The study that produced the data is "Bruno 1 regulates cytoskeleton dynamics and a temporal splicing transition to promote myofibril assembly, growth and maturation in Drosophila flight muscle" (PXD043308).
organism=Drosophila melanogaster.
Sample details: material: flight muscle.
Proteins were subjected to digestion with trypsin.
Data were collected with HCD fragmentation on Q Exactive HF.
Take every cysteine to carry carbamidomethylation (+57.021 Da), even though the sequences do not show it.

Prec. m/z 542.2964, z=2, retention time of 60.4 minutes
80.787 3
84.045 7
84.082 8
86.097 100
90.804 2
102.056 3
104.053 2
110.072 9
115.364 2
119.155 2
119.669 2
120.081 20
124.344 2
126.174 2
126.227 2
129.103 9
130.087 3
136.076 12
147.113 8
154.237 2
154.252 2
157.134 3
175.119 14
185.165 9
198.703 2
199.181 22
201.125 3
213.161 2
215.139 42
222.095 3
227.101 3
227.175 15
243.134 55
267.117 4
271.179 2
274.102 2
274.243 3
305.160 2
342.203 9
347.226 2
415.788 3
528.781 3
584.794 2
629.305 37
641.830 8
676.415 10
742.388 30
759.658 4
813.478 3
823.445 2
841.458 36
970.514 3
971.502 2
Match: LEVLSGYFR - very high
Mass error: +2.0 ppm
Bonds covered: 4 of 8
Organism: Drosophila melanogaster
Precursor neutral mass: 1082.578 Da
Residues whose order the peaks leave open: L1-E2, S5-F8
Assigned peaks: 84.05 is imm E-H2O, 86.10 is imm L/I, 102.06 is imm E, 120.08 is imm F, 136.08 is imm Y, 175.12 is y1, 185.17 is internal VL-CO, 201.13 is internal LS, 213.16 is internal VL, 215.14 is a2, 243.13 is b2, 305.16 is y2-NH3, 342.20 is b3, 629.31 is y5, 742.39 is y6, 823.45 is y7-H2O, 841.46 is y7